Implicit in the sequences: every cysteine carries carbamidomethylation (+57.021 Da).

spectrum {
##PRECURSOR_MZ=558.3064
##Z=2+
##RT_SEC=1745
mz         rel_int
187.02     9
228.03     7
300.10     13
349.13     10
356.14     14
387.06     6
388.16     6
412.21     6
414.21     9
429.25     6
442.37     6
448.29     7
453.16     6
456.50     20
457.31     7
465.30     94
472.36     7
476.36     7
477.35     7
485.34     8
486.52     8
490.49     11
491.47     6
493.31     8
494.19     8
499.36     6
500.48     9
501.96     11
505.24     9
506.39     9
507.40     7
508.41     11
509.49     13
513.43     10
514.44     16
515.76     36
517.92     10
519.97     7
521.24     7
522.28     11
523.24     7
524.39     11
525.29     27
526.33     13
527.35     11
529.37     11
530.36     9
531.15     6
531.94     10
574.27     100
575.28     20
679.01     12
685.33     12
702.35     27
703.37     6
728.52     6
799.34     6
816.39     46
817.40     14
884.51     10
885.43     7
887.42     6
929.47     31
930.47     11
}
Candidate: SVLNQPQTTK
Confidence in the match: near certain
Also possible: none in contention
Modifications: none
Formula: C47H82N14O17
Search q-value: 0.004
Taxon: Mesomycoplasma hyopneumoniae
Specificity: one end was not made by the enzyme
Stretches of unproven order: S1-V2, P6-Q7, T8-K10
Interpreted peaks: b2 = 187.02; b3 = 300.10; y3 = 349.13; b4 = 414.21; y8++ = 465.30; b5-NH3 = 525.29; y5 = 574.27; y5 13C = 575.28; y6-NH3 = 685.33; y6 = 702.35; y6 13C = 703.37; y7-NH3 = 799.34; y7 = 816.39; y7 13C = 817.40; y8 = 929.47; y8 13C = 930.47

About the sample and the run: Species in the dataset: Mesomycoplasma hyopneumoniae 232 and Mycoplasma feriruminatoris. Recorded for this sample: strain: 232; material: cells; medium: Hayflick medium without glucose with 0.5% sodium pyruvate; time: 48 h growth. Enzymatic digestion was performed using trypsin. Instrument: LTQ Orbitrap Velos; fragmentation: CID. Fragment m/z values are accurate only to about 0.5.